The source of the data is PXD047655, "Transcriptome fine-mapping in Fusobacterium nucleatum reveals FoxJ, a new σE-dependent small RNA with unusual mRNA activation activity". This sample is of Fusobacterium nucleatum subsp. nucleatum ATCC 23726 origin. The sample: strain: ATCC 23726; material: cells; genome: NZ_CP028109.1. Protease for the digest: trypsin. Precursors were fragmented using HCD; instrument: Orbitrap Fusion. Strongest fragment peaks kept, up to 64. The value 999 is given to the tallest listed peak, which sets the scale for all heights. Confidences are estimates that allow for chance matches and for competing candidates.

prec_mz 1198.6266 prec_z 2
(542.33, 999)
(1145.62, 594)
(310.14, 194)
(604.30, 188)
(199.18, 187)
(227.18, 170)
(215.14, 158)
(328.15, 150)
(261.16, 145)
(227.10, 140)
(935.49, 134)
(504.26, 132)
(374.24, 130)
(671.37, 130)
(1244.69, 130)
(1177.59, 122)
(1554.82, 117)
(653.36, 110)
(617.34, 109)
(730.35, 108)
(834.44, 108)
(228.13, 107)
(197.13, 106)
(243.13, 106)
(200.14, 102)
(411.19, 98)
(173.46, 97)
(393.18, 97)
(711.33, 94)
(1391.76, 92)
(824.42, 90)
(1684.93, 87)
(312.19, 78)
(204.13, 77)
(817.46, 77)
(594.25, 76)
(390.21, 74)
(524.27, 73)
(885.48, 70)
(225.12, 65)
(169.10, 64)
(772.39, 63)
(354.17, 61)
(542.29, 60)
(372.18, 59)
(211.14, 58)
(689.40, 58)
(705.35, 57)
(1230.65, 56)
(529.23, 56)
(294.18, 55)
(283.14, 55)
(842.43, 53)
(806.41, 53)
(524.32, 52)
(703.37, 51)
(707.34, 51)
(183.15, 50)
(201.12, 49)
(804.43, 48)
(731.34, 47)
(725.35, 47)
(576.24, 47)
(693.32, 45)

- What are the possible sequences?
  1. VSNPETTLYFVPITYEPALGGK (confidence 99%)

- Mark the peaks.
  204.13 y2, 261.16 y3, 374.24 y4, 542.33 y6, 671.37 y7, 834.44 y8, 935.49 y9, 1145.62 y11, 1244.69 y12, 1391.76 y13, 1554.82 y14, 842.43 b8, 653.36 y7-H2O, 169.10 b2-H2O, 283.14 b3-H2O, 711.33 b7-H2O, 824.42 b8-H2O, 183.15 PI-CO internal, 197.13 VP internal, 211.14 PI internal, 215.14 TL internal, 227.10 PE internal, 228.13 LGG internal, 294.18 PIT-H2O internal, 310.14 PET-H2O internal, 312.19 PIT internal, 328.15 PET internal, 542.29 PETTL internal, 604.30 PITYE internal, 705.35 PETTLY internal

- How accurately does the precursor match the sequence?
  That is an error of +3.1 ppm, since the calculated m/z is 1198.6228.

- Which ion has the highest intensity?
  That's y6 at m/z 542.33, in other words the last 6 residues (PALGGK), charge 1+.

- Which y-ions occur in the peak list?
  y2, y3, y4, y6, y7, y8, y9, y11, y12, y13 and y14.